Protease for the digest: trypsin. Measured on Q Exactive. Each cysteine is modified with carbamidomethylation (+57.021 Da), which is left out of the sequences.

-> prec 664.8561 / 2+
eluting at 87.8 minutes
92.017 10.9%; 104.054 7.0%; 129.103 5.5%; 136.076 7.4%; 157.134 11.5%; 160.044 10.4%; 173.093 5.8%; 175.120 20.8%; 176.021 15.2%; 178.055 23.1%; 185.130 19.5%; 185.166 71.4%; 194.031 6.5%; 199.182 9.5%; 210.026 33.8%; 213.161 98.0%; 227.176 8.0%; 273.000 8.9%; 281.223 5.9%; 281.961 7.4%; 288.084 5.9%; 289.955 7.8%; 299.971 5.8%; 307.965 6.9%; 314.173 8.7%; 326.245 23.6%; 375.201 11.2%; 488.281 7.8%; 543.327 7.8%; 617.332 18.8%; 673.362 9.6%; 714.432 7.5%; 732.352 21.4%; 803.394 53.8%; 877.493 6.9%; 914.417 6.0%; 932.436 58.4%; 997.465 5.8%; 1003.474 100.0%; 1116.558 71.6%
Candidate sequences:
- VLLAEADELAER (99%)
Modified residues: none
Formula: C57H97N15O21
Theoretical neutral mass: 1327.6983 Da
Error: -0.5 ppm
Bonds covered: 9 of 11
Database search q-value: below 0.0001
Neutral mass: 1327.698 Da
What each peak is:
157.134 → internal-LA-CO
175.120 → y1
185.130 → internal-LA
185.166 → a2
199.182 → internal-LL-CO
213.161 → b2
227.176 → internal-LL
314.173 → internal-LAE
326.245 → b3
375.201 → y3
488.281 → y4
617.332 → y5
732.352 → y6
803.394 → y7
932.436 → y8
1003.474 → y9
1116.558 → y10